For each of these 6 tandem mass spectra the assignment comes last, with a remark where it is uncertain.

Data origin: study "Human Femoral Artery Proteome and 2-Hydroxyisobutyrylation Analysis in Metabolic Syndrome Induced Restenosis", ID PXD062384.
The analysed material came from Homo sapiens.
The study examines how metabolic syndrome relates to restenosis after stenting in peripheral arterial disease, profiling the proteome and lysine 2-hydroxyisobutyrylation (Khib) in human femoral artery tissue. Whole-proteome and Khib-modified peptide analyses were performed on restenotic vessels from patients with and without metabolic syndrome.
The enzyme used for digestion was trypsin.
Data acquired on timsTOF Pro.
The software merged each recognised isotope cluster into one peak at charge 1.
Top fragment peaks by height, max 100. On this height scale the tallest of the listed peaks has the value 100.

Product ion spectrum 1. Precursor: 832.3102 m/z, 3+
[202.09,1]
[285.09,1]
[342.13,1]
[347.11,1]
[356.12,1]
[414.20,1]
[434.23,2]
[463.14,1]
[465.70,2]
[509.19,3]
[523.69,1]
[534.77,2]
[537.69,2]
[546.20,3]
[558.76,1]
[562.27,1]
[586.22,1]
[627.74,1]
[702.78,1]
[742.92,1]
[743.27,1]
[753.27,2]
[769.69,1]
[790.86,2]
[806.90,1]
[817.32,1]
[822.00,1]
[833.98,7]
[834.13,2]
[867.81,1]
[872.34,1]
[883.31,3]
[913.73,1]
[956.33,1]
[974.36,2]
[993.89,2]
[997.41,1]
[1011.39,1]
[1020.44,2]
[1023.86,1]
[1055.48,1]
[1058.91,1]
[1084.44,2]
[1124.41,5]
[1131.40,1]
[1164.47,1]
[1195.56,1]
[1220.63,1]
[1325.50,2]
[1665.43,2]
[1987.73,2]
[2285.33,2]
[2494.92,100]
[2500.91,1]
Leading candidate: (pyro)-QHMENEMAHYAC(cam)DC(cam)WDAESK
Assignment confidence: probable
Bond coverage: 9 of 19
Protein's organism: Homo sapiens
Order not shown by the fragments: Q1-E4, N5-E6, A8-H9, D13-D16, A17-E18, S19-K20
Identified fragments:
434.23 y4
509.19 b4
537.69 b9-NH3 2+
546.20 b9 2+
627.74 b10 2+
702.78 y11 2+
743.27 b12 2+
872.34 y14 2+
883.31 b7
993.89 y16 2+
1131.40 b18 2+
1325.50 b11
2494.92 p

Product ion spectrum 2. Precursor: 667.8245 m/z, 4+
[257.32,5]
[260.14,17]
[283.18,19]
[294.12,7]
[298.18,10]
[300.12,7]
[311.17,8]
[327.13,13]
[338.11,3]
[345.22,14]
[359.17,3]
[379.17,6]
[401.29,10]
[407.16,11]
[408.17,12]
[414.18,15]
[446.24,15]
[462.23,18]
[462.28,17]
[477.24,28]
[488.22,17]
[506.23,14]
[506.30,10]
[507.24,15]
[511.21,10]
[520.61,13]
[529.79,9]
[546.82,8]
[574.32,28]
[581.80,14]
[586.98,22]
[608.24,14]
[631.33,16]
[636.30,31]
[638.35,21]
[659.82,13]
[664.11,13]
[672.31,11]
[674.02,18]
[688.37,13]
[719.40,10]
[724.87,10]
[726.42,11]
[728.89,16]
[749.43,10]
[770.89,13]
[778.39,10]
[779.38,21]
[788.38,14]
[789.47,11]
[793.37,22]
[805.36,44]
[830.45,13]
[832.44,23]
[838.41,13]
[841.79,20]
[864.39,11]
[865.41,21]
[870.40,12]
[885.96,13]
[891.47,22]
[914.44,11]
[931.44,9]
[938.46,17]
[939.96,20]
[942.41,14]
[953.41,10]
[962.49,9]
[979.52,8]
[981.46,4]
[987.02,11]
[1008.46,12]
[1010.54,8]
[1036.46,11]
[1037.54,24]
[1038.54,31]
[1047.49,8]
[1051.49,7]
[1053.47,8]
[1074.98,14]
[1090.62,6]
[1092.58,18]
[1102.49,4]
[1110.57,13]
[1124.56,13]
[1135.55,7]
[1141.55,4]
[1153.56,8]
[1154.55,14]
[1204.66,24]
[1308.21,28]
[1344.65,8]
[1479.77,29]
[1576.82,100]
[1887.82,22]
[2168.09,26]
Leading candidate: TWPDHGVPSDPGGVLDFLEEVHHK
Assignment confidence: probable
Bond coverage: 8 of 23
Protein's organism: Homo sapiens
Order not shown by the fragments: T1-V7, P8-D10, G12-L15, V21-K24
Identified fragments:
260.14 a2
311.17 int. PGGV
327.13 int. DPGG
446.24 y7 2+
506.23 int. PDHGV
631.33 y5-H2O
778.39 y6
793.37 b7
891.47 y7
938.46 y17 2+
1038.54 y8
1074.98 b20 2+
1135.55 y9-H2O
1153.56 y9
1479.77 y13
1576.82 y14

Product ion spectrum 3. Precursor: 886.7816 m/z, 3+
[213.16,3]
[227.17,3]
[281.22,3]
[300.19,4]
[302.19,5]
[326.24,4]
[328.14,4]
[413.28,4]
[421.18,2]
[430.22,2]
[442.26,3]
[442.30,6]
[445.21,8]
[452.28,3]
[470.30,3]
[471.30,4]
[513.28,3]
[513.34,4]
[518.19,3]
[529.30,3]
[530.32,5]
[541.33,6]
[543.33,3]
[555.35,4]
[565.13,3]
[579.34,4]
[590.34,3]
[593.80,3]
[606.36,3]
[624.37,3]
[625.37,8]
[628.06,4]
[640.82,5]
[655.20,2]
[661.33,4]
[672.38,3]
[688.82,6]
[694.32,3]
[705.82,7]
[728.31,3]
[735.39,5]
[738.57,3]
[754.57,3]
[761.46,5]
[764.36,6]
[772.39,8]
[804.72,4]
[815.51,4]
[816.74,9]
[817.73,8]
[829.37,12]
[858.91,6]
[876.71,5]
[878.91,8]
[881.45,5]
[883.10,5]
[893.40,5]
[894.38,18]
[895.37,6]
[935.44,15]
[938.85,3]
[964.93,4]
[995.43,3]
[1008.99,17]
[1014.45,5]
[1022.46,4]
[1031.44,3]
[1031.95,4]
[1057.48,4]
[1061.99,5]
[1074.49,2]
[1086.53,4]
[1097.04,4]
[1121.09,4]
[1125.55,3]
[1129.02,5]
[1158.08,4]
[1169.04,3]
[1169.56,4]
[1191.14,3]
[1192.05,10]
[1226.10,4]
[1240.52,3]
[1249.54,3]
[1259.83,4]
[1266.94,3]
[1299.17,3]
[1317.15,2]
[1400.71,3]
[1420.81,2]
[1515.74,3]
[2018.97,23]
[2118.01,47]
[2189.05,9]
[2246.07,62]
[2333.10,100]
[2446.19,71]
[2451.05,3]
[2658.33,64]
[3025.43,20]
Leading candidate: VLLSGATFLVTFGNSEKPETMTC(cam)R
Assignment confidence: secure
Bond coverage: 12 of 23
Protein's organism: Homo sapiens
Order not shown by the fragments: V1-L2, T11-N14, S15-E16, P18-R24
Identified fragments:
213.16 b2
326.24 b3
413.28 b4
452.28 b5-H2O
470.30 b5
541.33 b6
624.37 b7-H2O
829.37 y14 2+
878.91 y15 2+
894.38 y7
935.44 y16 2+
1008.99 y17 2+
1022.46 y8
1086.53 y19-NH3 2+
1420.81 b14
2118.01 y18
2189.05 y19
2246.07 y20
2333.10 y21
2446.19 y22
2658.33 p

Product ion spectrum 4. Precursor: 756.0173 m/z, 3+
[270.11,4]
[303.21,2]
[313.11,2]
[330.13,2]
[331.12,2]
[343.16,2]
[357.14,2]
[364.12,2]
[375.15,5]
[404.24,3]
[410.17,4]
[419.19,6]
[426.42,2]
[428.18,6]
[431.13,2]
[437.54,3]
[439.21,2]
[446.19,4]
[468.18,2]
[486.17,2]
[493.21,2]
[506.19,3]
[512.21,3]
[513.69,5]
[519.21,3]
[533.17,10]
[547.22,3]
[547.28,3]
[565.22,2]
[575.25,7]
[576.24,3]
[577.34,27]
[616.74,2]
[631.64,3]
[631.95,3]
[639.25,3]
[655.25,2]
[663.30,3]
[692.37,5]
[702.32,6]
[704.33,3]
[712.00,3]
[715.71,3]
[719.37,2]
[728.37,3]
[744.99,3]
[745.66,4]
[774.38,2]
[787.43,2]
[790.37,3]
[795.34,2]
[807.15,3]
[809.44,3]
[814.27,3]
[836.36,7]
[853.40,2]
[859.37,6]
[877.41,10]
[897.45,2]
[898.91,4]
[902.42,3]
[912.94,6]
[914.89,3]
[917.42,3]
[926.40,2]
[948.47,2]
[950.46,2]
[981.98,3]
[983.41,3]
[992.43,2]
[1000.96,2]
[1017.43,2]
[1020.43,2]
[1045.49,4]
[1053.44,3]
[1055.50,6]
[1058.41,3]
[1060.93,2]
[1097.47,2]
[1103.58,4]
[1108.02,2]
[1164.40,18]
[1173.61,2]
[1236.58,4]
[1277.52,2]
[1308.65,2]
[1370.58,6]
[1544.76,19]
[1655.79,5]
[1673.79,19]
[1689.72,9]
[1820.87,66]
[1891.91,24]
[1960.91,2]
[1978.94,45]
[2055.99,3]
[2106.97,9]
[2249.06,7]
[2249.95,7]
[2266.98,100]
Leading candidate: GTESAFEGEYTHHKDPGIYK
Assignment confidence: probable
Bond coverage: 7 of 19
Protein's organism: Homo sapiens
Order not shown by the fragments: G1-E3, G8-K14, P16-K20
Identified fragments:
270.11 b3-H2O
357.14 b4-H2O
375.15 b4
428.18 b5-H2O
446.19 b5
575.25 b6-H2O
577.34 y5
692.37 y6
836.36 b15-H2O 2+
902.42 y15-NH3 2+
1045.49 y18-H2O 2+
1544.76 y13
1655.79 y14-H2O
1673.79 y14
1689.72 b15
1820.87 y15
1891.91 y16
1960.91 y17-H2O
1978.94 y17

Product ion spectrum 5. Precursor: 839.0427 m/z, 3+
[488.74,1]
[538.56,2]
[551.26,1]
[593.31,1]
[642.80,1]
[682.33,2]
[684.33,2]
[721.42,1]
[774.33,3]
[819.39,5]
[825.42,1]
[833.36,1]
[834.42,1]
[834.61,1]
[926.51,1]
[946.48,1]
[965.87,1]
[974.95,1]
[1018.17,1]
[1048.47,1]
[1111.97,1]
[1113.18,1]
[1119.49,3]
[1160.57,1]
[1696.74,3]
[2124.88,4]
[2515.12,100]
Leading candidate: RQENPGHPGGAGGGEQDFMSDLMK
Assignment confidence: uncertain
Identified fragments:
551.26 b11 2+
682.33 b6
819.39 b7
833.36 p-NH3 3+
1119.49 b22 2+
1696.74 y17
2124.88 b21
2515.12 p

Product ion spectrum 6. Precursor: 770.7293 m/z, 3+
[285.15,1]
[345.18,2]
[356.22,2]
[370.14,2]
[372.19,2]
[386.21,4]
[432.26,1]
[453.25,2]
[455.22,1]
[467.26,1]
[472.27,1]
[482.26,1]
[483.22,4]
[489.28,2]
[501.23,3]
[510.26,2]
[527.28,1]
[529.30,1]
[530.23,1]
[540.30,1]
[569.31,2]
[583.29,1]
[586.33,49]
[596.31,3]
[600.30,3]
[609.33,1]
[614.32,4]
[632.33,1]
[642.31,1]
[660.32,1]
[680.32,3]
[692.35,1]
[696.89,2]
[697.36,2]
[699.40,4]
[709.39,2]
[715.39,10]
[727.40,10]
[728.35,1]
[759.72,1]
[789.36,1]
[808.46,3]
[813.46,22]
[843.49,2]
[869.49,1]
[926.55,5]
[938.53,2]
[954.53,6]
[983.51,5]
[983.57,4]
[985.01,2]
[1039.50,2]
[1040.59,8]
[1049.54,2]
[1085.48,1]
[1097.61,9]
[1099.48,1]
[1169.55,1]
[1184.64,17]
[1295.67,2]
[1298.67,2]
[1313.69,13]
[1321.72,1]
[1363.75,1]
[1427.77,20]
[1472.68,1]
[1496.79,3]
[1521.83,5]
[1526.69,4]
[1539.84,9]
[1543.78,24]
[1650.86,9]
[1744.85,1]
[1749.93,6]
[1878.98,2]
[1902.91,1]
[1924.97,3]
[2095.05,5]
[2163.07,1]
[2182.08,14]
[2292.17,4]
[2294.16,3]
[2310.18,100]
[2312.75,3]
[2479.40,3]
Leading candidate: KSESEVEEAAAIIAQRPDNPR
Assignment confidence: probable
Bond coverage: 10 of 20
Protein's organism: Homo sapiens
Order not shown by the fragments: A10-D18, N19-R21
Identified fragments:
345.18 b3
386.21 y3
632.33 a6
642.31 b6-H2O
660.32 b6
696.89 y13 2+
789.36 b7
983.51 y18 2+
1039.50 y19-NH3 2+
1049.54 y9-NH3
1321.72 y12
1521.83 y14
1650.86 y15
1749.93 y16
1878.98 y17
1924.97 b18
2095.05 y19
2182.08 y20
2310.18 p